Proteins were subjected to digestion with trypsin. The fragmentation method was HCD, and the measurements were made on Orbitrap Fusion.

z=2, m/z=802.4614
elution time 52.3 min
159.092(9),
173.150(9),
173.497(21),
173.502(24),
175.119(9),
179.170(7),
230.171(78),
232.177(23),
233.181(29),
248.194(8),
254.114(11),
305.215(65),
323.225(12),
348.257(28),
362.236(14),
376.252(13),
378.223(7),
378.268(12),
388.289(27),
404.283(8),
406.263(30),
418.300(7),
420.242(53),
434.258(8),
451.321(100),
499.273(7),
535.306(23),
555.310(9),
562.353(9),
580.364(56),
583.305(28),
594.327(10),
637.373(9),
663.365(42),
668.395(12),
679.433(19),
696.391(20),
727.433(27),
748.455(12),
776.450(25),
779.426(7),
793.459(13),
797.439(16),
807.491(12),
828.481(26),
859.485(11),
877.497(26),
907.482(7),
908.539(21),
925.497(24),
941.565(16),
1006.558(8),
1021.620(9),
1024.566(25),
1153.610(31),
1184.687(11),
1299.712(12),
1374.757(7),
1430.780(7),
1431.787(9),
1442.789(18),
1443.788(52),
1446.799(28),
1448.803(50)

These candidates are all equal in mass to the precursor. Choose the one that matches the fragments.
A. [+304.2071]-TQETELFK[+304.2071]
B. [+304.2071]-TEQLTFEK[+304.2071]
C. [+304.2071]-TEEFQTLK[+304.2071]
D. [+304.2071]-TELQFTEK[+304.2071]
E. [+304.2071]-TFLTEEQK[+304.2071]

B, i.e. [+304.2071]-TEQLTFEK[+304.2071]. Counting the matched b and y ions gives 6 for A, 12 for B, 4 for C, 8 for D and 3 for E.

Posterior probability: 99%
Ions assigned: [(305.215, "tag ion"), (378.268, "a1"), (406.263, "b1"), (451.321, "y1"), (535.306, "b2"), (562.353, "y2-H2O"), (580.364, "y2"), (663.365, "b3"), (727.433, "y3"), (748.455, "a4"), (776.450, "b4"), (793.459, "precursor-H2O++"), (828.481, "y4"), (859.485, "b5-H2O"), (877.497, "b5"), (941.565, "y5"), (1006.558, "b6-H2O"), (1024.566, "b6"), (1153.610, "b7")]